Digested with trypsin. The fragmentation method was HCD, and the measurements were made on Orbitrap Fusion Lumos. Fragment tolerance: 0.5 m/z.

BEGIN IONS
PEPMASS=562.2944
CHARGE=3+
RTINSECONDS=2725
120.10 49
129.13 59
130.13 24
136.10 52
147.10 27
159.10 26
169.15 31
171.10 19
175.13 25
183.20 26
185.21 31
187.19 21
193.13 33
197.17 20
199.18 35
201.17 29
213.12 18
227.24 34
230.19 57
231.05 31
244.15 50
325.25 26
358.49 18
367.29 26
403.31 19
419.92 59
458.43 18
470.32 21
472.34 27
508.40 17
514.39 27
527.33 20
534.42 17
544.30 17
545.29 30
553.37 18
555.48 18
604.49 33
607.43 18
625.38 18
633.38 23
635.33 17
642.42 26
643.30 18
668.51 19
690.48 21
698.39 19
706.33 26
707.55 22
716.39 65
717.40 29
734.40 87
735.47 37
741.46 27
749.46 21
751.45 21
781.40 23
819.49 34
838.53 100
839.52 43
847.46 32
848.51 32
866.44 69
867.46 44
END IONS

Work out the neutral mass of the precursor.
1683.861 Da, found by subtracting 1.00728 from the m/z and multiplying the difference by 3.

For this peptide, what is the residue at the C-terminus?
It is lysine (K).

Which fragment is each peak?
147.10  y1 +K
367.29  y3 +YG
514.39  y4 +F
642.42  y5 +Q
741.46  y6 +V
838.53  y7 +P
419.92  y7^2
244.15  b2 +SR
171.10  b3^2 +P
470.32  b4 +E
633.38  b5 +Y
734.40  b6 +T
847.46  b7 +I
129.13  y1-H2O
187.19  y2-NH3
625.38  y5-NH3
716.39  b6-H2O
120.10  Imm-F
136.10  Imm-Y
717.40  b6-H2O iso1
735.47  b6 iso1
839.52  y7 iso1

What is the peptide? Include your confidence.
SRPEYTIPVQFYGK [confident]

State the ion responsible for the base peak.
At m/z 838.53: y7, corresponding to the last 7 residues (PVQFYGK), charge 1+.

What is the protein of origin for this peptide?
Alpha-1,4 glucan phosphorylase (A0A913WUM0), residues 195 to 208.